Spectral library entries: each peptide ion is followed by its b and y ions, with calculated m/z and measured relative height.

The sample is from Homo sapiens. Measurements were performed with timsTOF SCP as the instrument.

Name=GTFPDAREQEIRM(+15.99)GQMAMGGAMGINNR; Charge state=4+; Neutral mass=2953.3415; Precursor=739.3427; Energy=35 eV
mass | relative abundance | ion
--- | --- | ---
403.198 | 790 | b4
403.205 | 536 | y3
416.708 | 999 | y8++
516.289 | 313 | y4
573.310 | 790 | y5
704.351 | 627 | y6
775.388 | 490 | y7
832.409 | 392 | y8
866.907 | 385 | b15++
889.431 | 823 | y9
932.427 | 522 | b16++
967.946 | 666 | b17++
976.950 | 522 | y18++
1020.471 | 620 | y10
1061.977 | 470 | b19++
1090.488 | 307 | b20++
1131.506 | 529 | b10

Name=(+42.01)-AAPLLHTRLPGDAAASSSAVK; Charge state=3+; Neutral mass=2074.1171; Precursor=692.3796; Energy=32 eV
mass | relative abundance | ion
--- | --- | ---
282.145 | 999 | b3
395.229 | 635 | b4
396.217 | 652 | y9++
451.764 | 703 | b8++
530.767 | 779 | y12++
578.314 | 660 | y6
642.857 | 830 | b12++
720.389 | 863 | y8
784.413 | 931 | y16++
791.426 | 406 | y9
840.955 | 398 | y17++
897.497 | 965 | y18++
906.453 | 313 | y10
946.023 | 948 | y19++

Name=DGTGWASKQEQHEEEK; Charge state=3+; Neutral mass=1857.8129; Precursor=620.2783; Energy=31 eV
mass | relative abundance | ion
--- | --- | ---
274.103 | 999 | b3
276.155 | 344 | y2
464.704 | 782 | y7++
517.204 | 929 | b5
530.738 | 414 | b10++
534.241 | 496 | y4
588.241 | 445 | b6
636.297 | 738 | y10++
671.299 | 796 | y5
671.815 | 700 | y11++
675.273 | 528 | b7
764.855 | 439 | y12++
792.340 | 853 | b14++
793.366 | 535 | y13++
843.890 | 623 | y14++
856.861 | 643 | b15++
872.400 | 675 | y15++
928.401 | 293 | y7
931.427 | 617 | b9
1060.469 | 140 | b10
1184.554 | 566 | y9
1342.623 | 216 | y11

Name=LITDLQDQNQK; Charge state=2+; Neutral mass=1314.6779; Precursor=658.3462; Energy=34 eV
mass | relative abundance | ion
--- | --- | ---
227.175 | 229 | b2
275.171 | 255 | y2
328.223 | 252 | b3
389.214 | 546 | y3
443.250 | 804 | b4
517.273 | 211 | y4
556.334 | 270 | b5
632.300 | 674 | y5
684.393 | 125 | b6
760.358 | 999 | y6
799.420 | 312 | b7
873.442 | 479 | y7
927.478 | 151 | b8
988.469 | 247 | y8
1041.521 | 23 | b9
1089.517 | 853 | y9
1169.580 | 109 | b10
1202.601 | 130 | y10

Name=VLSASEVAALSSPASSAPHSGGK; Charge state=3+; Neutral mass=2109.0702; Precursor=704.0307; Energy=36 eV
mass | relative abundance | ion
--- | --- | ---
371.229 | 503 | b4
498.249 | 969 | y11++
587.304 | 444 | b6
653.337 | 377 | y7
686.372 | 244 | b7
712.860 | 851 | y16++
757.409 | 518 | b8
762.394 | 999 | y17++
828.446 | 525 | b9
870.432 | 163 | y19++
898.438 | 377 | y10
949.466 | 725 | y21++
995.490 | 481 | y11
1028.562 | 303 | b11

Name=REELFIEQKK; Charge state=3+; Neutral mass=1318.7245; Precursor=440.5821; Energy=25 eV
mass | relative abundance | ion
--- | --- | ---
275.208 | 617 | y2
286.151 | 661 | b2
323.200 | 470 | y5++
396.734 | 999 | y6++
415.194 | 507 | b3
528.278 | 624 | b4
532.309 | 903 | y4
645.393 | 529 | y5
675.346 | 220 | b5
792.461 | 309 | y6
917.473 | 558 | b7

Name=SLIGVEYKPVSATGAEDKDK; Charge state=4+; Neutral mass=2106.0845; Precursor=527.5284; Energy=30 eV
mass | relative abundance | ion
--- | --- | ---
432.209 | 858 | y8++
505.262 | 818 | y4
634.304 | 999 | y5
673.372 | 684 | b13++
762.363 | 810 | y7
863.411 | 606 | y8
934.448 | 841 | y9
1120.548 | 150 | y11

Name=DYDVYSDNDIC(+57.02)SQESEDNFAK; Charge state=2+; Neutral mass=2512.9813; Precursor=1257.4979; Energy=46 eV
mass | relative abundance | ion
--- | --- | ---
365.218 | 878 | y3
493.193 | 516 | b4
594.288 | 856 | y5
656.256 | 900 | b5
743.288 | 999 | b6
810.363 | 582 | y7
858.315 | 340 | b7
1200.469 | 296 | b10